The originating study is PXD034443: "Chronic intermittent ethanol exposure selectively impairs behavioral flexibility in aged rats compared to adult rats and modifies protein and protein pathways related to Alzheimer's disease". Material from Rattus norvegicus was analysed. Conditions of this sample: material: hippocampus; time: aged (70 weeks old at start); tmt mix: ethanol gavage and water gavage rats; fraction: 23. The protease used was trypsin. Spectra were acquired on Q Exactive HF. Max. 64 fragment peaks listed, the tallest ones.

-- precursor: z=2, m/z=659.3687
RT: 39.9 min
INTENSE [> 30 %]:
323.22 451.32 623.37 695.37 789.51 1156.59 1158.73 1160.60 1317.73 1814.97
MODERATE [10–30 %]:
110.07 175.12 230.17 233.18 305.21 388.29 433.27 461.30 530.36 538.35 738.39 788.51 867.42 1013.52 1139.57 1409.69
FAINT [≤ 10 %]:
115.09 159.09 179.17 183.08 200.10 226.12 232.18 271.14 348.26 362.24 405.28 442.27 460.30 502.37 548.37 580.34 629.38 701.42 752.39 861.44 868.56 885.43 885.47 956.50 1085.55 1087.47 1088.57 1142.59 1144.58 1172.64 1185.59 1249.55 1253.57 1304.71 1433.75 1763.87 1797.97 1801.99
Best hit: [TMTpro]-GAFDGDK[TMTpro]
Conf.: 99%
Theoretical neutral mass: 1316.7222 Da; Precursor mass error: +0.5 ppm; Organism: Rattus norvegicus; Observed mass: 1316.723 Da
Ion assignments:
305.21	cleaved tag
362.24	b1
405.28	a2
433.27	b2
451.32	y1
580.34	b3
623.37	y3
695.37	b4
738.39	y4
752.39	b5
867.42	b6
885.47	y5
956.50	y6
1317.73	prec